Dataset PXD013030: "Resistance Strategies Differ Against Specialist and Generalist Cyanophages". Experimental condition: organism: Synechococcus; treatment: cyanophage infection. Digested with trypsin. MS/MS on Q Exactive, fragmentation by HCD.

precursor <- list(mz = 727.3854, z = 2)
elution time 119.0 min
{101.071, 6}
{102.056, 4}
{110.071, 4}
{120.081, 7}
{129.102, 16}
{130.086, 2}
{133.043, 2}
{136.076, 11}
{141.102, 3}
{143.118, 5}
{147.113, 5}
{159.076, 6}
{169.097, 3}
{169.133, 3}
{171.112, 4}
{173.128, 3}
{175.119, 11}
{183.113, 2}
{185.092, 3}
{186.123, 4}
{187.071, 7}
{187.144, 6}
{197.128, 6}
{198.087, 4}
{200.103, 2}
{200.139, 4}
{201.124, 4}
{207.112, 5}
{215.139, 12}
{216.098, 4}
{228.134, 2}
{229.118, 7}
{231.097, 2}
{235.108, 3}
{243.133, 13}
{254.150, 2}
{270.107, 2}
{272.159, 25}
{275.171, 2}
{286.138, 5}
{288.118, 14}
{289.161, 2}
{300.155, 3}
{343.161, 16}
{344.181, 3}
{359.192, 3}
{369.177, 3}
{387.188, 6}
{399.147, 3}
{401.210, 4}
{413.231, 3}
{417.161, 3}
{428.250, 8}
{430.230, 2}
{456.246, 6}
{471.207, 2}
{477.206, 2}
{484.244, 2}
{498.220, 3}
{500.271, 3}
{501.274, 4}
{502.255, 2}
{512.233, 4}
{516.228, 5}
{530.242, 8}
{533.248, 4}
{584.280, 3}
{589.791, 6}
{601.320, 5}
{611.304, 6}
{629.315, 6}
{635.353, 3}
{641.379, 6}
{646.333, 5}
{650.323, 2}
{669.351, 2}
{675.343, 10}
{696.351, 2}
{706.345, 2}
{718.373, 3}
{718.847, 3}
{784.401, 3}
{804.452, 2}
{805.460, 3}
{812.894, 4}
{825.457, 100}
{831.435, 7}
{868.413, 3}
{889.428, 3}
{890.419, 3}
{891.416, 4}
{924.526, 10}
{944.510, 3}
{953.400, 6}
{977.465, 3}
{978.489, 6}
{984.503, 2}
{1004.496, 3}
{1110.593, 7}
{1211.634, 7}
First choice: LETGEVPSPAAINR
Certainty: very strong, 99%
Calculated mass: 1452.7573 Da | Precursor mass error: -0.7 ppm | Precursor neutral mass: 1452.756 Da | Order not shown by the fragments: L1-E2, P7-S8, P9-I12
Explained peaks: 102.056 immonium E; 175.119 y(1); 215.139 a(2); 243.133 b(2); 270.107 internal-ETG-H2O; 286.138 internal-GEV; 288.118 internal-ETG; 289.161 y(2); 344.181 b(3); 387.188 internal-TGEV; 401.210 b(4); 413.231 y(8)²⁺; 417.161 internal-ETGE; 512.233 b(5)-H2O; 530.242 b(5); 601.320 a(6); 611.304 b(6)-H2O; 629.315 b(6); 641.379 y(6); 718.373 precursor-H2O²⁺; 825.457 y(8); 924.526 y(9); 1110.593 y(11); 1211.634 y(12)